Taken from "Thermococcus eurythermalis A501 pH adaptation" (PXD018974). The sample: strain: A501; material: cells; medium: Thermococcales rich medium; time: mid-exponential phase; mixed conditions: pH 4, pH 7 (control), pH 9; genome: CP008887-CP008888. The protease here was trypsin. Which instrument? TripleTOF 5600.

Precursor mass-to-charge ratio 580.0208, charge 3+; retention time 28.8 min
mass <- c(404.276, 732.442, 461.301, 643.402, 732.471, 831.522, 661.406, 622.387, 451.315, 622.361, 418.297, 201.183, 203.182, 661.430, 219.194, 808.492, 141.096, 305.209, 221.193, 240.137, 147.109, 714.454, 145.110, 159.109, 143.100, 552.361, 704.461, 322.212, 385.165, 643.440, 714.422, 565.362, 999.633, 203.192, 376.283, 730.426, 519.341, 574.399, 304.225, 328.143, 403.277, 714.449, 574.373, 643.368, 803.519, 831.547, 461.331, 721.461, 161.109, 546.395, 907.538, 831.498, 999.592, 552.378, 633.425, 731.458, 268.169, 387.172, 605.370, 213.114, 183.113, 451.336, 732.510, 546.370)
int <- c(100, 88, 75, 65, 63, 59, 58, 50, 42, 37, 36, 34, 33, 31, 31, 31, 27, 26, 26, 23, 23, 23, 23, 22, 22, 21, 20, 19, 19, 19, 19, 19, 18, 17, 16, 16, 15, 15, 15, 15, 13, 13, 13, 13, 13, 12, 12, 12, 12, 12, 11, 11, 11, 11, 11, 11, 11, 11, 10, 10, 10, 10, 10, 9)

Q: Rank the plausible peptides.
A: [+304.2054]-VGLSAVVSVGNK[+304.2054] 0.90

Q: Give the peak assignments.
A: 451.315 [y1]; 565.362 [y2]; 622.387 [y3]; 721.461 [y4]; 808.492 [y5]; 907.538 [y6]; 404.276 [b1]; 461.301 [b2]; 574.399 [b3]; 661.430 [b4]; 732.442 [b5]; 831.522 [b6]; 605.370 [y3-NH3]; 643.402 [b4-H2O]; 714.449 [b5-H2O]; 999.633 [b8-H2O]; 376.283 [a1]; 546.395 [a3]; 633.425 [a4]; 704.461 [a5]; 803.519 [a6]; 574.373 [precursor-NH3^3+]; 305.209 [intact tag]

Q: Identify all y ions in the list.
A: y1, y2, y3, y4, y5 and y6.

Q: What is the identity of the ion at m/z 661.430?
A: At m/z 661.430: b4, corresponding to the first 4 residues (VGLS), charge 1+.

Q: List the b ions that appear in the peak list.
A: b1, b2, b3, b4, b5 and b6.

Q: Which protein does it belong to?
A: acetate--CoA ligase (ADP-forming) (TEU_10115, A0A097QW02), residues 184 to 195.